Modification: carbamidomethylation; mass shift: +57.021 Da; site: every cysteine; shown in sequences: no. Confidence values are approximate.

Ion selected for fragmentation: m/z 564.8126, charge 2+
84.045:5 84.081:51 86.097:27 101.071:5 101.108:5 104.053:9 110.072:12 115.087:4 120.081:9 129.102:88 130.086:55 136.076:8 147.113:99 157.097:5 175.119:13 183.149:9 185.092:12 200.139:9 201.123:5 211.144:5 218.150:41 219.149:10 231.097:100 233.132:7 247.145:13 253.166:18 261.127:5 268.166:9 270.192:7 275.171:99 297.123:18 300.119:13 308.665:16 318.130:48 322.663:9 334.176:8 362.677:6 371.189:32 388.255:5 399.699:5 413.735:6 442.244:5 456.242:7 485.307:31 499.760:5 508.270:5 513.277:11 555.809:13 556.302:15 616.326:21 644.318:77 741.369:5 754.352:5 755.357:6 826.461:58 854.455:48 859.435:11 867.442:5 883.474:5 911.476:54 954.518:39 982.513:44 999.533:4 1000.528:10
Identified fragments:
147.11  y1 +K
218.15  y2 +A
275.17  y3 +G
388.26  y4 +I
485.31  y5 +P
859.44  y8 +ENM
508.27  y9²⁺ +R
270.19  b2 +LR
513.28  b4 +EN
644.32  b5 +M
322.66  b5²⁺
741.37  b6 +P
371.19  b6²⁺
854.46  b7 +I
911.48  b8 +G
456.24  b8²⁺
982.51  b9 +A
129.10  y1-H2O
130.09  y1-NH3
200.14  y2-H2O
201.12  y2-NH3
499.76  y9-NH3²⁺
253.17  b2-NH3
362.68  b6-NH3²⁺
616.33  a5
826.46  a7
954.52  a9
555.81  prec-H2O²⁺
556.30  prec-NH3²⁺
183.15  int(PI-CO)
211.14  int(PI)
268.17  int(PIG)
84.05  immonium E-H2O
84.08  immonium K-NH3
86.10  immonium L/I
101.11  immonium K
104.05  immonium M
Likeliest peptide: LRENMPIGAK - 99%
Modified residues: none; Molecular formula: C48H85N15O14S; Calculated monoisotopic mass: 1127.6121 Da; Precursor mass error: -1.3 ppm; Share of listed intensity explained: 75%; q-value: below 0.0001; Order not shown by the fragments: E3-N4

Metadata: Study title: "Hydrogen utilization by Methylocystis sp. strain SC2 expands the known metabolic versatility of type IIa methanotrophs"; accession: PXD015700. Taxon: Methylocystis hydrogenophila. Recorded for this sample: strain: SC2; material: cells. The protease used was trypsin. The experiment used Q Exactive as its mass spectrometer.